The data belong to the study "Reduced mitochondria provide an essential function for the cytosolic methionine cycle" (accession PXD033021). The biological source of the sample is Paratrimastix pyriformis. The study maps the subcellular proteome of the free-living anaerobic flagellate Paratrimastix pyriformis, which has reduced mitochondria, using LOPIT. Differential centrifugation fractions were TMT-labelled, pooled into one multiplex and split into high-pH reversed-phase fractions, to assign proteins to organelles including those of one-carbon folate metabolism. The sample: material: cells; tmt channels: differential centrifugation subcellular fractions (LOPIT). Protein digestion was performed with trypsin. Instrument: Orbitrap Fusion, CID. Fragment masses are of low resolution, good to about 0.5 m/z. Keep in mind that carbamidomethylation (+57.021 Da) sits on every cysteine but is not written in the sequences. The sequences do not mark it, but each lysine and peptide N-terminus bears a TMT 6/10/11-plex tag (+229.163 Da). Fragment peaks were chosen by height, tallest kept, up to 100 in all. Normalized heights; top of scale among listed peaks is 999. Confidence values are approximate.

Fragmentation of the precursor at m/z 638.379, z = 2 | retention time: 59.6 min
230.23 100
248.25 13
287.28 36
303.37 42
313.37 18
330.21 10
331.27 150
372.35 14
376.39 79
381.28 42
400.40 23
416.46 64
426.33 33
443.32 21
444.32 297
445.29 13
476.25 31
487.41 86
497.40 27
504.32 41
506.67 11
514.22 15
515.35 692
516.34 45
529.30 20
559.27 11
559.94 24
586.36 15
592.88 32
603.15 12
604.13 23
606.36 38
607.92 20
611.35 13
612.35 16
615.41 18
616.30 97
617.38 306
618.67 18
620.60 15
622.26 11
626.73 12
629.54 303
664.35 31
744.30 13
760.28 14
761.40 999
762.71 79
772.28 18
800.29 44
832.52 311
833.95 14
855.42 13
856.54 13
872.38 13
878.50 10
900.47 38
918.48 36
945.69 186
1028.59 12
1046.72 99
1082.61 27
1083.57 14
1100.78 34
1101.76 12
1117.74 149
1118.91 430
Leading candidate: TLAPCQK (confident, 99%)
Modifications: only the fixed ones | Molecular formula: C50[13C]8H100N12[15N]2O15S | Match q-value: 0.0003 | From protein: Heat shock protein 70 (PAPYR_2959, A0ABQ8URM6) | Residues: 335-341 | Species: Paratrimastix pyriformis | Stretches of unproven order: none
Labelled peaks: 376.39 (y(1)) | 504.32 (y(2)) | 664.35 (y(3)) | 761.40 (y(4)) | 381.28 (y(4)^2) | 832.52 (y(5)) | 945.69 (y(6)) | 331.27 (b(1)) | 444.32 (b(2)) | 515.35 (b(3)) | 900.47 (b(6)) | 426.33 (b(2)-H2O) | 497.40 (b(3)-H2O) | 303.37 (a(1)) | 416.46 (a(2)) | 487.41 (a(3) or y(2)-NH3) | 629.54 (parent-H2O^2) | 445.29 (b(2) iso1) | 516.34 (b(3) iso1)